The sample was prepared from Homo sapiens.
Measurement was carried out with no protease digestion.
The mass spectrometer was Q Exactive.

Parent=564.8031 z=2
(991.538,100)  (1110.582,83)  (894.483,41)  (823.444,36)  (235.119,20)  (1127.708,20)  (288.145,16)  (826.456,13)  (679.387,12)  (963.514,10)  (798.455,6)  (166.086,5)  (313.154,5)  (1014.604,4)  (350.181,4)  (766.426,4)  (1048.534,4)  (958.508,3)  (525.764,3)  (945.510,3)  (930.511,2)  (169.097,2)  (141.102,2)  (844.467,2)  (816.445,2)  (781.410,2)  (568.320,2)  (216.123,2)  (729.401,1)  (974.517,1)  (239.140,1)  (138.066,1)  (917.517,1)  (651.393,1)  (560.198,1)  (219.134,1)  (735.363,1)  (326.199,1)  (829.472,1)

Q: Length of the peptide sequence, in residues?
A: 10 residues long.

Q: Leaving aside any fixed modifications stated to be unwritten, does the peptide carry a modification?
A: No.

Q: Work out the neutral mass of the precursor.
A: Neutral mass: 1127.592 Da; formula: (m/z − 1.00728) × 2.

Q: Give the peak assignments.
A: y1 +F at 166.09 | y2 +F at 313.15 | y6 at 766.43 | y7 +G at 823.44 | y8 +A at 894.48 | y9 +P at 991.54 | b2 +HP at 235.12 | b8 at 816.45 | b9 +F at 963.51 | y9-NH3 at 974.52 | b3-H2O at 288.15 | b9-H2O at 945.51 | internal PA-CO at 141.10 | internal PA at 169.10

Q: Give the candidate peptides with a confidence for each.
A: HPAGPRTVFF (0.99)

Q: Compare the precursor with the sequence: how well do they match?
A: Error +3.6 ppm vs. calculated m/z 564.8011.

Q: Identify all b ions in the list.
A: b2, b8 and b9.

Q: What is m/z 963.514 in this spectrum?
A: Ion b9 is the peak at m/z 963.514: the first 9 residues (HPAGPRTVF), charge 1+.

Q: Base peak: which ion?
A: Ion: y9. m/z: 991.538. Corresponds to the last 9 residues (PAGPRTVFF), charge 1+.